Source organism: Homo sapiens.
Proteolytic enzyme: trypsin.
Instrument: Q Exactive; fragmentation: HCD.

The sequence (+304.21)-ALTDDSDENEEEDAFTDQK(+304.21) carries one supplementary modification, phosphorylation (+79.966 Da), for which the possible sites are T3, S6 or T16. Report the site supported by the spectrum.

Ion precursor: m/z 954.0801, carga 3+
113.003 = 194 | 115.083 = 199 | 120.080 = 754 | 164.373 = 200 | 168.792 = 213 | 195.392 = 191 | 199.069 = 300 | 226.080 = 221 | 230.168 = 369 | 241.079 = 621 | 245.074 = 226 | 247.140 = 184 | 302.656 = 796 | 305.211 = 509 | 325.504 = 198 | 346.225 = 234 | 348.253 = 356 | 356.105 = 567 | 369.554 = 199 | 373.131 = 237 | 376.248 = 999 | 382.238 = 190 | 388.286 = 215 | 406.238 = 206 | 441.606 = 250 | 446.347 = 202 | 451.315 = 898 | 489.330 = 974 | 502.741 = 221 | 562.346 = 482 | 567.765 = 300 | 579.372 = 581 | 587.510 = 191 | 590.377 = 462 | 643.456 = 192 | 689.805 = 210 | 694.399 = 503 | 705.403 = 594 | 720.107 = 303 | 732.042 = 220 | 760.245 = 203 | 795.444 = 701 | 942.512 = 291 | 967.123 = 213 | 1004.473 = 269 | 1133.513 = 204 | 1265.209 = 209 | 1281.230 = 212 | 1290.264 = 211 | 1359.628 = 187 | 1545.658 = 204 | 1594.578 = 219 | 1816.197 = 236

site: S6 | peptide: (+304.21)-ALTDDS(+79.97)DENEEEDAFTDQK(+304.21). S6, not T3, is consistent with b3 at 590.377 and b4 at 705.403. For y4 at 795.444 and y5 at 942.512, S6 gives a match and placement on T16 gives none.

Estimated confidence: secure, 99%
Fragment ions:
120.080: Imm-F
245.074: internal DE
305.211: whole tag
348.253: a1
373.131: internal ENE
376.248: b1
451.315: y1
489.330: b2
562.346: y2-NH3
579.372: y2
590.377: b3
694.399: y3
705.403: b4
795.444: y4
942.512: y5
1004.473: b7-H3PO4
1133.513: b8-H3PO4